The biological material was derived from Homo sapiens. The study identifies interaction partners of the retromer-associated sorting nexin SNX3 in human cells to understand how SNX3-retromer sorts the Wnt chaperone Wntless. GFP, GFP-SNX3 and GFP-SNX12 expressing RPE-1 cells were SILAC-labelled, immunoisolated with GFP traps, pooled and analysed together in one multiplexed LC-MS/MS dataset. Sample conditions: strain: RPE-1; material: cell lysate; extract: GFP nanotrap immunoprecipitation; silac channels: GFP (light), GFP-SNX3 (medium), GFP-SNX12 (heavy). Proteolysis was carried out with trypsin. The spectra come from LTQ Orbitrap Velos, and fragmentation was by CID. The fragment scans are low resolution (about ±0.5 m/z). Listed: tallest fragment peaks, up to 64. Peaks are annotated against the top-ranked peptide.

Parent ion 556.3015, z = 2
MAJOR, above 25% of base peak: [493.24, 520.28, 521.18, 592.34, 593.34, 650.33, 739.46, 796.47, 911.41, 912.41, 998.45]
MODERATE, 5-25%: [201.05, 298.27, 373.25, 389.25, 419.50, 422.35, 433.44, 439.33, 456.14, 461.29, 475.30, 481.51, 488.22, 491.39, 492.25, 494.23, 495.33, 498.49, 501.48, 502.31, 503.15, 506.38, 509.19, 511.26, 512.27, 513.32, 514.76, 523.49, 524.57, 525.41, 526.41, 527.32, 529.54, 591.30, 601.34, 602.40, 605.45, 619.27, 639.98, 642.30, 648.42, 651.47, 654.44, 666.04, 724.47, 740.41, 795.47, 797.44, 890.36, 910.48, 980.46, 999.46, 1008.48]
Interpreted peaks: 201.05 b2, 373.25 b4, 422.35 y4, 475.30 y5-H2O, 493.24 y5, 494.23 y5 M+1, 502.31 b5-H2O, 520.28 b5, 592.34 y6, 593.34 y6 M+1, 601.34 b6-H2O, 619.27 b6, 739.46 y7, 740.41 y7 M+1, 796.47 y8, 797.44 y8 M+1, 890.36 b9, 911.41 y9, 912.41 y9 M+1, 980.46 y10-H2O, 998.45 y10, 999.46 y10 M+1
Candidates, best first:
  LSDGFVAAEAK(+4.03) (prob. 99%)
Modified residues: a SILAC label on K11 | Formula: C49H74[2H]4N12O17 | Mass error: +2.3 ppm | Intensity explained: 55% | Bonds covered: 8 of 10 | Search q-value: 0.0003 | Protein match: Rapamycin-insensitive companion of mTOR (RICTOR, Q6R327) | Residues: 364-374 | Organism: Homo sapiens | Neutral mass: 1110.588 Da